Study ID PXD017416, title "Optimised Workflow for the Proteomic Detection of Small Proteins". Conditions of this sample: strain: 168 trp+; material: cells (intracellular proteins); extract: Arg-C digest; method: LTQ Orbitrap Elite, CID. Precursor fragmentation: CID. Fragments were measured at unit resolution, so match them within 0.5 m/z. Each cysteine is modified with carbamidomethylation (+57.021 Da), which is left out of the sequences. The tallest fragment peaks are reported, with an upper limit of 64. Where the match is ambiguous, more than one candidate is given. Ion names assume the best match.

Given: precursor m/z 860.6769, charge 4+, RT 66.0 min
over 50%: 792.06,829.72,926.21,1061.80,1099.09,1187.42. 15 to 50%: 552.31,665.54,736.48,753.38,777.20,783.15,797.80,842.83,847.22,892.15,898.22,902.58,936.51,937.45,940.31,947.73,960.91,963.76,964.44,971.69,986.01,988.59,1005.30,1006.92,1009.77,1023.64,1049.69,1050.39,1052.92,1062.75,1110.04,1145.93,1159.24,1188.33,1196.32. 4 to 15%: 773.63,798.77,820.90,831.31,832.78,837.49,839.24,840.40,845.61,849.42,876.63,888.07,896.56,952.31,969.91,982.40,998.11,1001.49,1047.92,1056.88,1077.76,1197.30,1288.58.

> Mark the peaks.
y4+ at 552.31; y5+ at 665.54; y6+ at 736.48; y8+ at 936.51; b15++ at 898.22; b16++ at 947.73; b17++ at 1005.30; b18++ at 1061.80; b19++ at 1110.04; b20++ at 1145.93; b21++ at 1196.32; b23++ at 1288.58; b24+++ at 902.58; b25+++ at 926.21; b26+++ at 963.76; b27+++ at 1006.92; y8+ iso1 at 937.45

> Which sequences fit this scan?
NIYVMSKEERMENGIVDLPATLAEALEEFK
Conf.: near certain, 99%

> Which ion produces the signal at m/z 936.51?
At m/z 936.51 the ion is y8+, which denotes the last 8 residues (AEALEEFK), charge 1+.

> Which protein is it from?
Glutamine synthetase (glnA, P12425), residues 371 to 400.